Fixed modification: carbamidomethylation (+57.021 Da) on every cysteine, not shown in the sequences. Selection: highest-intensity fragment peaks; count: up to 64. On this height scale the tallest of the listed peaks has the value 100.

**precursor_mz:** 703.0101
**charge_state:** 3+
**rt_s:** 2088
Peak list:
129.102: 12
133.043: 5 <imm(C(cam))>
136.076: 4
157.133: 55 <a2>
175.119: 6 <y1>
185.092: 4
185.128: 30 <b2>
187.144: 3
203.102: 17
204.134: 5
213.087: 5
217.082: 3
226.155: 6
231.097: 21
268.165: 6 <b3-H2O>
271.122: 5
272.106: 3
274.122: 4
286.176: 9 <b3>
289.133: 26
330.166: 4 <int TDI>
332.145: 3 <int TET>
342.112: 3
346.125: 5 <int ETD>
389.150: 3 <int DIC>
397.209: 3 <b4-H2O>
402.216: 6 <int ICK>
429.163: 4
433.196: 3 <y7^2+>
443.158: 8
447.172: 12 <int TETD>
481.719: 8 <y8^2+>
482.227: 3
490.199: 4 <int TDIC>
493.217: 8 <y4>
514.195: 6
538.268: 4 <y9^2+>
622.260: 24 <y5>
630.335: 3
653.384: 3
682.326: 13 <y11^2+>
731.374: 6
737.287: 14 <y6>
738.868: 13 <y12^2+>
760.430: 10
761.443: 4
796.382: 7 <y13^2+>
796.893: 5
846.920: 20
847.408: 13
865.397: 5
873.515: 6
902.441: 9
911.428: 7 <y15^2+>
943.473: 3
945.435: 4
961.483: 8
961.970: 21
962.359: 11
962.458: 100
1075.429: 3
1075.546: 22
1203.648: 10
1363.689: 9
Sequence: ALTETDICKLPKDEGTCR
Conf.: near certain
Molecular formula: C86H147N25O32S2; Calculated monoisotopic mass: 2106.0085 Da; Intensity explained: 37%; Bond coverage: 12 of 17; From protein: Collagen alpha-3(VI) chain (COL6A3, P12111); Residues: 3105-3122; Measured neutral mass: 2106.008 Da

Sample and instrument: Species sampled: Homo sapiens. Sample details: clinical group: histologically normal; time: fetal; material: gut; extract: basic reversed-phase peptide fractionation; method: basic reversed-phase fractionation, LTQ Orbitrap Elite; fraction: 13. Method used for fragmentation: HCD.